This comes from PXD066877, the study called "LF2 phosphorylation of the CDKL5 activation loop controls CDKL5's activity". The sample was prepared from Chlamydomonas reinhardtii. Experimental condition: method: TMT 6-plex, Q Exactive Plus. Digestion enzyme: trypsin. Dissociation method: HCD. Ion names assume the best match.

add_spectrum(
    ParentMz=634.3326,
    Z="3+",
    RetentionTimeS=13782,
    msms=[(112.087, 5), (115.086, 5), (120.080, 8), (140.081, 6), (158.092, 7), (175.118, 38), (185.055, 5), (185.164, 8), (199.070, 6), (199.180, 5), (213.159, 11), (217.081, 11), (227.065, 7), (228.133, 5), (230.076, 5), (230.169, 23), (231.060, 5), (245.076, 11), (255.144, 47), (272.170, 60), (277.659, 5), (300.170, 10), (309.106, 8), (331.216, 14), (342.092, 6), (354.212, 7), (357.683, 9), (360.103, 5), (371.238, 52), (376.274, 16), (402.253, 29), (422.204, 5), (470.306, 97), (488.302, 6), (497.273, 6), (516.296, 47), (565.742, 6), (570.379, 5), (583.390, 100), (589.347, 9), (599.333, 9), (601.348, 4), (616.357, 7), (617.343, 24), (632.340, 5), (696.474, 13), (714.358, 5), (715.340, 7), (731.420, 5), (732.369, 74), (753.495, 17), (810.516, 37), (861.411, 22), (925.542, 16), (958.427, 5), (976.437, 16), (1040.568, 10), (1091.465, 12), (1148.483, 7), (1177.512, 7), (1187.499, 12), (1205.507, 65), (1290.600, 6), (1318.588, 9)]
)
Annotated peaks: 583.390 = y5+, 470.306 = y4+, 732.369 = b5+, 1205.507 = b10+, 272.170 = y2+, 371.238 = y3+, 516.296 = b3+, 255.144 = y2-NH3+, 175.118 = y1+, 810.516 = y8+, 402.253 = b2+, 617.343 = b4+, 230.169 = tag ion, 861.411 = b6+, 753.495 = y7+, 925.542 = y9+, 976.437 = b7+, 331.216 = b1+, 696.474 = y6+, 1091.465 = b8+, 1187.499 = b10-H2O+, 245.076 = int DE, 217.081 = int TD, 213.159 = int LV, 1040.568 = y10+, 1318.588 = b11+, 589.347 = a4+, 599.333 = b4-H2O+, 185.164 = int LV-CO, 1148.483 = b9+, 158.092 = y1-NH3+, 227.065 = int DE-H2O, 715.340 = b5-NH3+, 354.212 = y3-NH3+, 1177.512 = a10+, 342.092 = int DED-H2O, 199.070 = int TD-H2O, 488.302 = a3+, 1290.600 = a11+, 958.427 = b7-H2O+, 230.076 = int DGG, 714.358 = b5-H2O+, 228.133 = int GGL, 231.060 = int DD, 112.087 = imm R-NH3, 360.103 = int DED
Likeliest peptide: [+229.1629]-TANTDEDDGGLLVVPR
Reliability: secure, 99%
Also possible: none
Modified residues: a TMT 6/10/11-plex tag on the N-terminus
Explained intensity: 89%
Taxon: Chlamydomonas reinhardtii
Precursor neutral mass: 1899.976 Da
Order taken from the database: none